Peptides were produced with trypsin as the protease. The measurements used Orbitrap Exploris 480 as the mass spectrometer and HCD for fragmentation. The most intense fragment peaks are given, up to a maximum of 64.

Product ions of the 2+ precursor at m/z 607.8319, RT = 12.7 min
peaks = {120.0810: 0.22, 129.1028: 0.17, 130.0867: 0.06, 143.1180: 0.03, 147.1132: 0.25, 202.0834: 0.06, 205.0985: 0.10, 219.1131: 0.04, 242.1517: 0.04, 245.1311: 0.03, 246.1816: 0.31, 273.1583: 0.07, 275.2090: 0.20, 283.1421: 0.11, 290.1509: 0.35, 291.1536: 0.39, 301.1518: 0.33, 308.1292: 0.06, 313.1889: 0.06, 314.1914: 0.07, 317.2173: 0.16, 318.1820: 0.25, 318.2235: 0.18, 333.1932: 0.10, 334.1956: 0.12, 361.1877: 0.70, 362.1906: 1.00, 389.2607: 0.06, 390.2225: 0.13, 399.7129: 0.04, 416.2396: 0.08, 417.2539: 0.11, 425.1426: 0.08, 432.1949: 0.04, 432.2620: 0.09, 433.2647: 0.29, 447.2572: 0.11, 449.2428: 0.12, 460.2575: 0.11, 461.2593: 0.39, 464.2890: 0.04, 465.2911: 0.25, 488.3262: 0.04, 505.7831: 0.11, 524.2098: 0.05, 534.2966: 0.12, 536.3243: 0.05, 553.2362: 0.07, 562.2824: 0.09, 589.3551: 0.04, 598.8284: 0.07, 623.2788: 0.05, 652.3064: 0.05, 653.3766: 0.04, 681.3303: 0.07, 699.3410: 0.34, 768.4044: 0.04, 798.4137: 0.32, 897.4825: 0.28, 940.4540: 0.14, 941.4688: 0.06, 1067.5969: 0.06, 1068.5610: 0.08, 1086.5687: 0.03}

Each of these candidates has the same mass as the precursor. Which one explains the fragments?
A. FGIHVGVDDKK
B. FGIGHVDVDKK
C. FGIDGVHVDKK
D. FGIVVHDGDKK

Option D. Match counts for b and y ions: 11 for A, 11 for B, 11 for C and 19 for D.

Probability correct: 0.99
Interpreted peaks: F immonium at 120.08, y1-H2O at 129.10, y1-NH3 at 130.09, y1 at 147.11, b2 at 205.10, y2 at 275.21, int. GDK at 301.15, b3 at 318.18, y7²⁺ at 399.71, b4 at 417.25, int. HDGD at 425.14, y4 at 447.26, y8²⁺ at 449.24, y9²⁺ at 505.78, y10²⁺ at 534.30, y5 at 562.28, precursor-H2O²⁺ at 598.83, b6 at 653.38, y6-H2O at 681.33, y6 at 699.34, b7 at 768.40, y7 at 798.41, y8 at 897.48, b9 at 940.45, y10 at 1067.60, b10 at 1068.56